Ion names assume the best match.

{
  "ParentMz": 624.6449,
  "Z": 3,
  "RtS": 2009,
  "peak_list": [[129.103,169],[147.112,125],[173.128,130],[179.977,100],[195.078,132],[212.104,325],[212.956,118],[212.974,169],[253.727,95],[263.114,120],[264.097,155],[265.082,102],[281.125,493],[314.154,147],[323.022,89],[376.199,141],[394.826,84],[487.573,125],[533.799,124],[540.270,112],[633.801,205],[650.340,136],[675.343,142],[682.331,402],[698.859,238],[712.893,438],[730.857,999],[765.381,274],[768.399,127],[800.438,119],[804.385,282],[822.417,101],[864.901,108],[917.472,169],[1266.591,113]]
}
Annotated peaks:
147.11: y1+
765.38: y7+
1266.59: y11+
633.80: y11++
682.33: y12++
730.86: y13++
212.10: b2+
129.10: y1-H2O+
698.86: y13-CH4SO++
822.42: y15-NH3++
195.08: b2-NH3+
281.13: b3-H2O+
Interpretation: NPSLPPPEKM[+15.9949]PEAYSAK
Estimated probability: 0.90
Molecular formula: C83H130N20O27S
Monoisotopic mass: 1870.9135 Da
Matched intensity: 52%
Bonds covered: 6 of 16
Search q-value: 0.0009
From protein: Dihydropyrimidine dehydrogenase [NADP(+)] (DPYD, Q28007)
Location: 173-189
Observed mass: 1870.913 Da
Residues whose order the peaks leave open: N1-P2, S3-L4, P7-M10, P11-A16

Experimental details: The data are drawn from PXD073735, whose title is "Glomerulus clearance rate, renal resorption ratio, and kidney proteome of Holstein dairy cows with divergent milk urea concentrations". The sample under study is from Bos taurus. The sample: strain: German Holstein; material: kidney cortex and medulla; medium: total mixed ration, 15% crude protein. Proteins were digested with trypsin. The peptides were measured on Q Exactive HF.